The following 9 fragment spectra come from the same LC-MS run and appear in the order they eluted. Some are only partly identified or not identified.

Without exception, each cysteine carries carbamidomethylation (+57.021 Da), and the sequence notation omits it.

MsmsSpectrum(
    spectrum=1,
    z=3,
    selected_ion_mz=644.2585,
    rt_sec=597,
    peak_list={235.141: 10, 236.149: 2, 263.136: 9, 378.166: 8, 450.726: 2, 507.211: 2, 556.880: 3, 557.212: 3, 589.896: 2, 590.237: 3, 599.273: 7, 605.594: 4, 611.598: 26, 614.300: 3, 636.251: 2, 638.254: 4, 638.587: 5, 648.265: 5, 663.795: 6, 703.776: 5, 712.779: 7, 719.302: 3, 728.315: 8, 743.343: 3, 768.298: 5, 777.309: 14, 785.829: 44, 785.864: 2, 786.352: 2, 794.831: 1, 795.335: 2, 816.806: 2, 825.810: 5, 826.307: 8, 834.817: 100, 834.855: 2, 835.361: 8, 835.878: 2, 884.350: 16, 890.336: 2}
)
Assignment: YVDT(ph)YKY(ph)LEEEYR
Estimated confidence: 0.50
Lower-ranked matches: YVDT(ph)YKYLEEEY(ph)R (prob. 0.20); YVDT(ph)Y(ph)KYLEEEYR (prob. 0.10); something unlisted (prob. 0.20)
Positional isomers that this scan does not fully resolve.
Fragment matches, assuming the first: 235.14: a2; 263.14: b2; 378.17: b3; 556.88: y11^3; 557.21: y11^3 iso1; 611.60: precursor-H3PO4^3; 638.25: precursor-H2O^3; 638.59: precursor-NH3^3; 728.32: y10-H3PO4^2; 768.30: y10-H2O^2; 777.31: y10^2; 785.83: y11-H3PO4^2; 825.81: y11-H2O^2; 826.31: y11-NH3^2; 834.82: y11^2; 835.36: y12-H3PO4^2; 884.35: y12^2

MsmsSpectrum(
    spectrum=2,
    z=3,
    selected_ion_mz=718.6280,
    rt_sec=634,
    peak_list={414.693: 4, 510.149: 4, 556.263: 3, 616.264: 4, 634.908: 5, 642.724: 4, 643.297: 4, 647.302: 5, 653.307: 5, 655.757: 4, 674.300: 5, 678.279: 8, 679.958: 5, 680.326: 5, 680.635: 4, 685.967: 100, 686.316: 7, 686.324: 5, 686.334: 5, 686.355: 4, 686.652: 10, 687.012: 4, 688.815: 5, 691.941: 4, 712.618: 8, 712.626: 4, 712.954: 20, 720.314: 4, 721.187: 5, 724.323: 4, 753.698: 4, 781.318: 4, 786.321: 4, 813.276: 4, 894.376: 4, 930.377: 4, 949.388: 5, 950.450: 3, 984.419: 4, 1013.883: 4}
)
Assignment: KS(ph)SSISEEKGDS(ph)DDEKPR
Estimated confidence: 0.20
Lower-ranked matches: KSSS(ph)ISEEKGDS(ph)DDEKPR (prob. 0.15); KSS(ph)SISEEKGDS(ph)DDEKPR (prob. 0.15); something unlisted (prob. 0.50)
Positional isomers that this scan does not fully resolve.
Fragment matches, assuming the first: 414.69: y7-H3PO4^2; 678.28: y11^2; 685.97: precursor-H3PO4^3; 712.63: precursor-H2O^3; 712.95: precursor-NH3^3; 781.32: b7-H2O; 786.32: y13^2; 813.28: b14^2

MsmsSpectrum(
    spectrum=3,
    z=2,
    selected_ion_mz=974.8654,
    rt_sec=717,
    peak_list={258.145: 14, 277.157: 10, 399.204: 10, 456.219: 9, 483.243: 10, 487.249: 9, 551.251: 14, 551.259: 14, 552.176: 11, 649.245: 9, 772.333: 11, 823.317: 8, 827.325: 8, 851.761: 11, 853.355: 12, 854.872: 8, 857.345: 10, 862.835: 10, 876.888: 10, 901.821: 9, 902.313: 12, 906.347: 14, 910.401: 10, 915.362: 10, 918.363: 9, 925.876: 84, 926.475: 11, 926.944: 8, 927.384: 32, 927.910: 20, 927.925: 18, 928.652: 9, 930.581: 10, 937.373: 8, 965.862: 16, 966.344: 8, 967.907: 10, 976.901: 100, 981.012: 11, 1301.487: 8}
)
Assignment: HKSES(ph)PCES(ph)PYPNEK
Estimated confidence: 0.45
Lower-ranked matches: HKSES(ph)PCESPY(ph)PNEK (prob. 0.25); HKS(ph)ESPCES(ph)PYPNEK (prob. 0.10); something unlisted (prob. 0.20)
Positional isomers that this scan does not fully resolve.
Fragment matches, assuming the first: 258.15: y2-H2O; 487.25: y4; 551.26: b5-H3PO4; 649.25: b5; 857.35: y14-H3PO4^2; 901.82: b14^2; 906.35: y14^2; 925.88: precursor-H3PO4^2; 937.37: b8-H3PO4; 965.86: precursor-H2O^2; 966.34: precursor-NH3^2

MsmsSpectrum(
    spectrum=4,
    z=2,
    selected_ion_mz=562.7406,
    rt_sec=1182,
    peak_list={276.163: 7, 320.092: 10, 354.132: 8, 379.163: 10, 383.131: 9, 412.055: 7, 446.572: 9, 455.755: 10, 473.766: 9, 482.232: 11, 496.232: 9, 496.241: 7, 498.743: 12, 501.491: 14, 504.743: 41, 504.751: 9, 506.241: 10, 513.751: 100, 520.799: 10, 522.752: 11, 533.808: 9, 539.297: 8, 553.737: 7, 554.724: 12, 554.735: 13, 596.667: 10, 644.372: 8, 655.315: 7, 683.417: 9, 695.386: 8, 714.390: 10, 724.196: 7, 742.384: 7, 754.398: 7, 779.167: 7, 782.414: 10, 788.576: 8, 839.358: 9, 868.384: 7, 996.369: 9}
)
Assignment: KS(ph)SSSS(ph)LLR
Estimated confidence: 0.25
Lower-ranked matches: KSS(ph)SSS(ph)LLR (prob. 0.20); KS(ph)SSS(ph)SLLR (prob. 0.20); KSS(ph)SS(ph)SLLR (prob. 0.15); something unlisted (prob. 0.20)
Positional isomers that this scan does not fully resolve.
Fragment matches, assuming the first: 383.13: b3; 513.75: precursor-H3PO4^2; 553.74: precursor-H2O^2; 644.37: y6-H3PO4; 655.32: y5; 724.20: b6; 996.37: y8

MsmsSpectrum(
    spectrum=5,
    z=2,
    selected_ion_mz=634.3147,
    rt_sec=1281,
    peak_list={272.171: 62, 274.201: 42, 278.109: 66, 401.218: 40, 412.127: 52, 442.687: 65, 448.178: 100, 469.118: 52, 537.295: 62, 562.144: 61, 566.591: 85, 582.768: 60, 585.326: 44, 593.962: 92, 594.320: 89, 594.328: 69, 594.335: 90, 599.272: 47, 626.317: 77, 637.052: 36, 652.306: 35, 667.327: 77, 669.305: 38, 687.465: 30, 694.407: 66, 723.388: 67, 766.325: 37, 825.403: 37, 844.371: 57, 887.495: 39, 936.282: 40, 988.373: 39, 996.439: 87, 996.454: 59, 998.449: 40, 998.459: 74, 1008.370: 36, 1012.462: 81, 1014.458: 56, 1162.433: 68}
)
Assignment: VRPAY(ph)SLEPR
Estimated confidence: 0.85
Lower-ranked matches: something unlisted (prob. 0.15)
Mods: phosphorylation on Y5
Fragment matches: 272.17: y2; 401.22: y3; 585.33: precursor-H3PO4^2; 844.37: y6; 996.45: b8; 1012.46: y8

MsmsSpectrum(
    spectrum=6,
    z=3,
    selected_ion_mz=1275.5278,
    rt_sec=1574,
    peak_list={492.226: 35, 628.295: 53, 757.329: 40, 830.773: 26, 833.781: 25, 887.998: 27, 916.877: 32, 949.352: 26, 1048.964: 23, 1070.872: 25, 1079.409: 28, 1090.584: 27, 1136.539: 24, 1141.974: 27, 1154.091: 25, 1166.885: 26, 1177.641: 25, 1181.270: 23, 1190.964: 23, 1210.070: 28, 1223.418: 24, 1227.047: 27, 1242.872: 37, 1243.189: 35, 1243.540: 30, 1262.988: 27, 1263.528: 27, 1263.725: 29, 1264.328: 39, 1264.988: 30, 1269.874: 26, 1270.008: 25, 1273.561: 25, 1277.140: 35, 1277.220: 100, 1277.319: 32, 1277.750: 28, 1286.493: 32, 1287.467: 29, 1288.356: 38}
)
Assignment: EGEAAAVEGPCPSQESLSQEENPEPTEDERS(ph)EEK
Estimated confidence: 0.35
Lower-ranked matches: EGEAAAVEGPCPSQESLSQEENPEPT(ph)EDERSEEK (prob. 0.10); EGEAAAVEGPCPSQESLS(ph)QEENPEPTEDERSEEK (prob. 0.05); EGEAAAVEGPCPSQES(ph)LSQEENPEPTEDERSEEK (prob. 0.05); something unlisted (prob. 0.45)
Positional isomers that this scan does not fully resolve.
Fragment matches, assuming the first: 628.30: b7; 757.33: b8; 949.35: y15^2; 1242.87: precursor-H3PO4^3; 1269.87: precursor-NH3^3

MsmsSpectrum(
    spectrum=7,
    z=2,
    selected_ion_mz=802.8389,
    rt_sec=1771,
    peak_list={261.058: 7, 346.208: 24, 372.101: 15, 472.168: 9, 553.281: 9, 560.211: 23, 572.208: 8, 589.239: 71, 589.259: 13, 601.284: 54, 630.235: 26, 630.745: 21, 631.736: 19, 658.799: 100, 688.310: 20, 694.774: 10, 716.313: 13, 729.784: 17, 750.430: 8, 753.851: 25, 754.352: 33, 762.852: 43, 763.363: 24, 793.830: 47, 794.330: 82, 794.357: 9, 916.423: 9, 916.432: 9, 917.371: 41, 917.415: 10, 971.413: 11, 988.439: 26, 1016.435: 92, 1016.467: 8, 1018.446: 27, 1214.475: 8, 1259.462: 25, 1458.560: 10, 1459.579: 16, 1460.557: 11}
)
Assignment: (ac)-MDDREDLVY(ph)QAK
Estimated confidence: 0.99
Mods: acetylation on the N-terminus and phosphorylation on Y9
Fragment matches: 346.21: y3; 560.21: b4; 572.21: y4-NH3; 589.24: y4; 601.28: y9^2; 630.24: b9^2; 658.80: y10^2; 688.31: y5; 716.31: y11^2; 729.78: b11^2; 753.85: precursor-H3PO4^2; 754.35: precursor-H3PO4^2 iso1; 793.83: precursor-H2O^2; 794.33: precursor-NH3^2; 916.42: y7; 917.37: b7; 988.44: a8; 1016.44: b8; 1259.46: b9; 1458.56: b11

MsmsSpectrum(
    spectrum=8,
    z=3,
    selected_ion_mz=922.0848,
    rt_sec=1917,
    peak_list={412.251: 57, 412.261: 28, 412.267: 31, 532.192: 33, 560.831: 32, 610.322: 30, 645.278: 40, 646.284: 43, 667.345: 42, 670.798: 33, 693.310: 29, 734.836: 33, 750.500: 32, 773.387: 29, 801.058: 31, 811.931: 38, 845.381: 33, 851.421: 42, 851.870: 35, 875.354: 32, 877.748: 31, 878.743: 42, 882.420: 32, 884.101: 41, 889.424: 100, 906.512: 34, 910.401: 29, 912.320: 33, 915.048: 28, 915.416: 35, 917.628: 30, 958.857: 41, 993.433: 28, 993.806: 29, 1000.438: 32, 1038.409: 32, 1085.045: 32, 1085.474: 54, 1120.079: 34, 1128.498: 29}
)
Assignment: TEHQVPSSVSS(ph)PDDAMVS(ph)PLKPAPK
Estimated confidence: 0.35
Lower-ranked matches: TEHQVPSS(ph)VSSPDDAMVS(ph)PLKPAPK (prob. 0.20); TEHQVPSSVS(ph)SPDDAMVS(ph)PLKPAPK (prob. 0.15); TEHQVPS(ph)SVSSPDDAMVS(ph)PLKPAPK (prob. 0.10); something unlisted (prob. 0.20)
Positional isomers that this scan does not fully resolve.
Fragment matches, assuming the first: 412.25: y4; 560.83: y11-H3PO4^2; 667.35: y12^2; 750.50: y7; 773.39: y14^2; 851.42: y16-H3PO4^2; 889.42: precursor-H3PO4^3; 993.43: y18^2; 1085.47: y20^2

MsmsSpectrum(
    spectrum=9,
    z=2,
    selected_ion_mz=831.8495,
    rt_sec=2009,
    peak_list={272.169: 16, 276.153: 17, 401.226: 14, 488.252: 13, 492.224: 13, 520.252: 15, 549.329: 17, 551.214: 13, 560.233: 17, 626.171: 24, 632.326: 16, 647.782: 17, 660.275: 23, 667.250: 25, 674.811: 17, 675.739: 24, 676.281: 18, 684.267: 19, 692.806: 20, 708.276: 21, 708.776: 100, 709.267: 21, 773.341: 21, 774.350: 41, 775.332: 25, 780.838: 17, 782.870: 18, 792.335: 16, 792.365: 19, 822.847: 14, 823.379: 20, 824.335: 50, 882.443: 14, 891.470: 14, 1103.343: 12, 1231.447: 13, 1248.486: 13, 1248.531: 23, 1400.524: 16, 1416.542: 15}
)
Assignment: DYHNY(ph)QTLFEPR
Estimated confidence: 0.75
Lower-ranked matches: DYHNYQT(ph)LFEPR (prob. 0.15)
Positional isomers that this scan does not fully resolve.
Fragment matches, assuming the first: 272.17: y2; 692.81: y10^2; 774.35: y11^2; 782.87: precursor-H3PO4^2; 822.85: precursor-H2O^2

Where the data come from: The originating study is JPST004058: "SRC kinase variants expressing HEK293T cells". Sample from Homo sapiens. HEK293T cells expressing GFP-fused SRC kinase domain variants were compared with GFP-only control cells. Phosphopeptides were enriched and analysed by phosphoproteomics to study the effects of the variants. Recorded for this sample: strain: HEK293T; material: cell lysate; extract: TiO2 phosphopeptide enrichment. Cleavage enzyme: trypsin.